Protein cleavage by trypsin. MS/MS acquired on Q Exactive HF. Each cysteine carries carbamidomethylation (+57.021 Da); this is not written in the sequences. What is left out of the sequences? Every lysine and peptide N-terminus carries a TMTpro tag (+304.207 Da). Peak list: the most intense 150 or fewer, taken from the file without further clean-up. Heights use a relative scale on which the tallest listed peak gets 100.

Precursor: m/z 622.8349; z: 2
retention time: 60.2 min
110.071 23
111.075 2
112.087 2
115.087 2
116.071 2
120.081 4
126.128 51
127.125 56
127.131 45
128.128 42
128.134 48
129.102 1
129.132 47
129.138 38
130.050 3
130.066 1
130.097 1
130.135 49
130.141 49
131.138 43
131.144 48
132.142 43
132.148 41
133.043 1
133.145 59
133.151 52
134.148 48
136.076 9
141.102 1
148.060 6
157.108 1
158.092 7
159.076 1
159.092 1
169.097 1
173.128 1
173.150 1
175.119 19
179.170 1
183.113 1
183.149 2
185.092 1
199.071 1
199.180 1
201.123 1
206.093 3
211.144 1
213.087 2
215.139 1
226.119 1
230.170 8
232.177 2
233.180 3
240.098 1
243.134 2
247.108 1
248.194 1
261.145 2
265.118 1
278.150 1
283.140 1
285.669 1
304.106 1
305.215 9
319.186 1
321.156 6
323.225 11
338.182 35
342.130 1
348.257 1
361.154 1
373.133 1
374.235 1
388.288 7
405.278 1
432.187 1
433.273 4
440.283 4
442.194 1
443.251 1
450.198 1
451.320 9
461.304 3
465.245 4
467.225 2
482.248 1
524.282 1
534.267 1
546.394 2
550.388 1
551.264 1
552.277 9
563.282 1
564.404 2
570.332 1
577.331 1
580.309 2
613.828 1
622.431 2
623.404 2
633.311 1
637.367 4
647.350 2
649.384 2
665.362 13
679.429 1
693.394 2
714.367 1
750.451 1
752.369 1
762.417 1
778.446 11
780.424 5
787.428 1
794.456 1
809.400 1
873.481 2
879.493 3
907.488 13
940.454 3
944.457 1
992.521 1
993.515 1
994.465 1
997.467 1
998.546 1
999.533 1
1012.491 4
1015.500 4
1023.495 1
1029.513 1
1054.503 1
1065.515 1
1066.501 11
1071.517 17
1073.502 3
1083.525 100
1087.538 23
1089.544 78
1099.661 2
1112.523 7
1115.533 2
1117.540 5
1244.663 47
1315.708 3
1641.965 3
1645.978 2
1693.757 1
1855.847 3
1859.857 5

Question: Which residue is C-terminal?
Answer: Arginine, i.e. R.

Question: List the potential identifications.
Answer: CSILEYR - 99%

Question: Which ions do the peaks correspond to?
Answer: 112.087 = imm. R-NH3 | 126.128 = reporter | 127.125 = reporter | 127.131 = reporter | 128.128 = reporter | 128.134 = reporter | 129.132 = reporter | 129.138 = reporter | 130.135 = reporter | 130.141 = reporter | 131.138 = reporter | 131.144 = reporter | 132.142 = reporter | 132.148 = reporter | 133.043 = imm. C(cam) | 133.145 = reporter | 133.151 = reporter | 134.148 = reporter | 136.076 = imm. Y | 157.108 = y1-H2O | 158.092 = y1-NH3 | 175.119 = y1 | 305.215 = tag ion | 321.156 = y2-NH3 | 338.182 = y2 | 443.251 = internal SILE | 450.198 = y3-NH3 | 465.245 = b1 | 467.225 = y3 | 524.282 = a2 | 534.267 = b2-H2O | 552.277 = b2 | 563.282 = y4-NH3 | 580.309 = y4 | 613.828 = prec-H2O^2 | 637.367 = a3 | 647.350 = b3-H2O | 665.362 = b3 | 693.394 = y5 | 750.451 = a4 | 762.417 = y6-H2O | 778.446 = b4 | 780.424 = y6 | 879.493 = a5 | 907.488 = b5 | 1244.663 = prec

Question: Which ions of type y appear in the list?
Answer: y1, y2, y3, y4, y5 and y6.

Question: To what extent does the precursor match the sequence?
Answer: From the calculated m/z, 622.8351, an error of -0.2 ppm follows.

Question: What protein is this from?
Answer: ADAM metallopeptidase domain 23 (Adam23, A0A8I6AMQ9), residues 471 to 477 (other genes whose proteins hold it: 1).